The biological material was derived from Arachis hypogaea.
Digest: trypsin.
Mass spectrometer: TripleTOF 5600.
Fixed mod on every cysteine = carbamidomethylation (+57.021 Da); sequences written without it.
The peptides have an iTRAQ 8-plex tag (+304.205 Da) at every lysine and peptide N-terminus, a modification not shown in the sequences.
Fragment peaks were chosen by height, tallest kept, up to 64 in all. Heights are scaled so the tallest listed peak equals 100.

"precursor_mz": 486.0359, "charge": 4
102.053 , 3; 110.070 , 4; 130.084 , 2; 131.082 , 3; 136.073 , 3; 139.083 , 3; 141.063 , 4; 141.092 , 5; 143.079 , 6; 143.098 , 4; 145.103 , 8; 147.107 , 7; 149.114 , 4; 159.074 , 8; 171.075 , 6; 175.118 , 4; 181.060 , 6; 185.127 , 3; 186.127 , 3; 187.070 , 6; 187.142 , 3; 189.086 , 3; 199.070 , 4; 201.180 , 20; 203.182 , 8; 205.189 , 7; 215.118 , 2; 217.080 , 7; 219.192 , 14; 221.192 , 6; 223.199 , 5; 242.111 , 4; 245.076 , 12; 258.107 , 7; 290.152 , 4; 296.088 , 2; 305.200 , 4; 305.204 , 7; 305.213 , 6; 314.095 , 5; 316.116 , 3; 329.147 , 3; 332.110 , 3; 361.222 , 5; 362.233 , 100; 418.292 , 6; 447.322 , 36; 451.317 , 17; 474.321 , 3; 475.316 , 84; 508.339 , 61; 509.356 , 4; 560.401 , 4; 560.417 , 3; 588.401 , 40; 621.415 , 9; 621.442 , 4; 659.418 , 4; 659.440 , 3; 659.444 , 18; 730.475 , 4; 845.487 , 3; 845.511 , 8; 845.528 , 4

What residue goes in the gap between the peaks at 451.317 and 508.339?
A difference of 57.022 is observed; it matches glycine (G), residue mass 57.021.

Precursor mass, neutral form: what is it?
Multiplying (m/z − 1.00728) by 4 gives a neutral mass of 1940.114 Da.

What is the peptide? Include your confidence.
{"GILAADESTGTIGK": "99%"}

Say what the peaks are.
171.075 int(ST-18), 185.127 int(LA), 187.070 int(AD), 189.086 int(ST), 199.070 int(ES-18), 217.080 int(ES), 245.076 int(DE), 258.107 int(AAD), 305.213 tag ion, 332.110 int(DES), 362.233 b1, 447.322 a2, 451.317 y1, 475.316 b2, 508.339 y2, 560.401 a3, 588.401 b3, 621.415 y3, 659.440 b4, 730.475 b5, 845.511 b6

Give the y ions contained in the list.
y1, y2 and y3.